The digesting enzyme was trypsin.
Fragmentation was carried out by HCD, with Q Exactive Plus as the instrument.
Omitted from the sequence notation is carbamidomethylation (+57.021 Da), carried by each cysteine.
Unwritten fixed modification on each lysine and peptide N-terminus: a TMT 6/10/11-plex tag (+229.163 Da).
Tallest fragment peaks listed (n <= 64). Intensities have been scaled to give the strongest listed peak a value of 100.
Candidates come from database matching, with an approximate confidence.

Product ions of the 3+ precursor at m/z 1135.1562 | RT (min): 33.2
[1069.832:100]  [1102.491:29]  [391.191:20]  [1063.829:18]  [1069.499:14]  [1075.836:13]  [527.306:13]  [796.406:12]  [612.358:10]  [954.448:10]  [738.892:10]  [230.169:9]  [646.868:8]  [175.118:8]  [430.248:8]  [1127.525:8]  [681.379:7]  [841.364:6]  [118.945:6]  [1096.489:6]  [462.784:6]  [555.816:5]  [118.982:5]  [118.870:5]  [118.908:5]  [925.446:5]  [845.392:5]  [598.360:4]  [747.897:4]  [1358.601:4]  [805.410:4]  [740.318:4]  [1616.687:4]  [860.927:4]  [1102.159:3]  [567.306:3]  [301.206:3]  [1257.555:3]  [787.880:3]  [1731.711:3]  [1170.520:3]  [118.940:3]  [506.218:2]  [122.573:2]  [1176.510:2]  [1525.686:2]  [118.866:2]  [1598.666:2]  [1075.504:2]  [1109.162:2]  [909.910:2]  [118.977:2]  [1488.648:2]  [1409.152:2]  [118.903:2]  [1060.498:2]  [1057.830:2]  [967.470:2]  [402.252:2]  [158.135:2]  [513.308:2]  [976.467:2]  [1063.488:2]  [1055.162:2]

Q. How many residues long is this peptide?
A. Its length is 25 residues.

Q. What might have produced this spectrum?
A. AEHKEGLS[Phospho]S[Phospho]DDEETSTDITSFDSER
ID confidence: 0.99

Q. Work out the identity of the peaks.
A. 1102.491 -> parent-H3PO4+++; 391.191 -> y3; 527.306 -> b5++; 612.358 -> b7++; 954.448 -> y8; 230.169 -> cleaved tag; 646.868 -> b8-H3PO4++; 175.118 -> y1; 430.248 -> b2; 841.364 -> y7; 462.784 -> b4++; 555.816 -> b6++; 845.392 -> b11-H3PO4++; 1358.601 -> y12; 740.318 -> y6; 1616.687 -> y14; 567.306 -> b3; 301.206 -> b1; 1257.555 -> y11; 787.880 -> b10-H3PO4++; 1731.711 -> y15; 1170.520 -> y10; 506.218 -> y4; 1176.510 -> b17-H3PO4++; 1598.666 -> y14-H2O; 909.910 -> b12-H3PO4++; 402.252 -> a2